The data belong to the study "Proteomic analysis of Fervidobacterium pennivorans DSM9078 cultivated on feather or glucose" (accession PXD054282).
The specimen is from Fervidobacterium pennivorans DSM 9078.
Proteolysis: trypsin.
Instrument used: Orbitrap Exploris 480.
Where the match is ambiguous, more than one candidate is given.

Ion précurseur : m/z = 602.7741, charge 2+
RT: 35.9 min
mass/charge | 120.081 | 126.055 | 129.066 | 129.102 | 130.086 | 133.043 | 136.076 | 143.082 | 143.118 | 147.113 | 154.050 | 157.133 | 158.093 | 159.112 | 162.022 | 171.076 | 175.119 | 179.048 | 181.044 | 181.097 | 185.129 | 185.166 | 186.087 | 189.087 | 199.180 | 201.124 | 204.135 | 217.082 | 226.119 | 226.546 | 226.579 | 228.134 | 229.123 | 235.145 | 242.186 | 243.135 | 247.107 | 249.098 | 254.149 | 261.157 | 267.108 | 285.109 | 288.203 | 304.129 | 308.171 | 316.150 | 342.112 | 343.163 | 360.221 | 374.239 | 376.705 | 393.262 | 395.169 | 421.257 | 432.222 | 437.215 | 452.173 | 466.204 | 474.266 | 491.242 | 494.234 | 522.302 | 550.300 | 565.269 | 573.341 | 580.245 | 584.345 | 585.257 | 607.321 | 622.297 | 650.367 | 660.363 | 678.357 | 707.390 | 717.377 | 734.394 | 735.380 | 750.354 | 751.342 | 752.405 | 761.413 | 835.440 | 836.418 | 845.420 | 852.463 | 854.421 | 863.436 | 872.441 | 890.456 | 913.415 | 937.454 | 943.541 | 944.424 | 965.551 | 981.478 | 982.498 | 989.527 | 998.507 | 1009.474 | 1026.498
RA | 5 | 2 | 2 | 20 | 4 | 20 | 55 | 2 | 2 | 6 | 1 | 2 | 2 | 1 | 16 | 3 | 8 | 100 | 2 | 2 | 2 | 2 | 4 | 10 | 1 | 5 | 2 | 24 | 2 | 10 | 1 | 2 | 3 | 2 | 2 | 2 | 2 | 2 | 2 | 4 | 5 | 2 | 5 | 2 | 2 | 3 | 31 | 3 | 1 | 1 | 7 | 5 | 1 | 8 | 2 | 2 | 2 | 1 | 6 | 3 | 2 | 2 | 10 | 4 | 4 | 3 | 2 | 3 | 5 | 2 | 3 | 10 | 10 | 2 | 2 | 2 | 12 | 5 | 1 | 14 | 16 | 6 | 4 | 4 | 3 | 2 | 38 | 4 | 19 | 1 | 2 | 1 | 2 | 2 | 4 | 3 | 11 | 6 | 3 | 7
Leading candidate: LGLHEGAGQYC(+57.02) [99%]
Modifications: carbamidomethylation on C11 | Chemical formula: C51H77N15O17S | Theoretical neutral mass: 1203.5343 Da | Explained intensity: 52% | Cleavages seen: 7 of 10 | Taxon: Fervidobacterium pennivorans | Observed mass: 1203.534 Da | Stretches of unproven order: L1-H4
Ions assigned: 129.066 [int GA], 133.043 [Imm-C(cam)], 136.076 [Imm-Y], 143.118 [a_2], 158.093 [int GQ-CO], 179.048 [y_1], 186.087 [int GQ], 249.098 [int HE-H2O], 267.108 [int HE], 308.171 [int GLH], 342.112 [y_2], 393.262 [a_4], 395.169 [int HEGA], 421.257 [b_4], 432.222 [b_9++], 437.215 [int GLHE], 452.173 [y_8-H2O++], 522.302 [a_5], 550.300 [b_5], 607.321 [b_6], 678.357 [b_7], 735.380 [b_8], 835.440 [a_9], 845.420 [b_9-H2O], 863.436 [b_9], 998.507 [a_10], 1009.474 [b_10-NH3], 1026.498 [b_10]